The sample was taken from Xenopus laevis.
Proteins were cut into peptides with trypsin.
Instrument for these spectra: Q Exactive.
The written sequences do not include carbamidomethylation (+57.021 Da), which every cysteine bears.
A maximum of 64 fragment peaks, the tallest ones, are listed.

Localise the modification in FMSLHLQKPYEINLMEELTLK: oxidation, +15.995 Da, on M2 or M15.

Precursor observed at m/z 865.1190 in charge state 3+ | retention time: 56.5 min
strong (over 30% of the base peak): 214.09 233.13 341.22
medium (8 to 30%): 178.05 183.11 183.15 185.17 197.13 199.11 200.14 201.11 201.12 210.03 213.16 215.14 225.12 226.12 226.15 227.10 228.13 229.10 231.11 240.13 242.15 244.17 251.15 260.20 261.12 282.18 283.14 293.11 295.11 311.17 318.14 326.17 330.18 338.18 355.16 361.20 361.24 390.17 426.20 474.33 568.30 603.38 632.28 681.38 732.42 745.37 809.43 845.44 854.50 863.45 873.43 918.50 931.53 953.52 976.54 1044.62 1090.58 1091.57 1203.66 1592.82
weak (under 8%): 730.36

For b2 at 295.11, y7 at 863.45 and y9 at 1090.58, M2 gives a match and placement on M15 gives none. So it is M2: FM(+15.99)SLHLQKPYEINLMEELTLK.

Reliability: 99%
What each peak is:
m/z 260.20: y2
m/z 361.24: y3
m/z 474.33: y4
m/z 603.38: y5
m/z 732.42: y6
m/z 863.45: y7
m/z 976.54: y8
m/z 1090.58: y9
m/z 1203.66: y10
m/z 1592.82: y13
m/z 295.11: b2
m/z 632.28: b5
m/z 745.37: b6
m/z 873.43: b7
m/z 845.44: y7-H2O
m/z 231.11: b2-CH4SO
m/z 318.14: b3-CH4SO
m/z 681.38: b6-CH4SO
m/z 809.43: b7-CH4SO
m/z 338.18: int. SLH
m/z 341.22: int. INL
m/z 390.17: int. PYE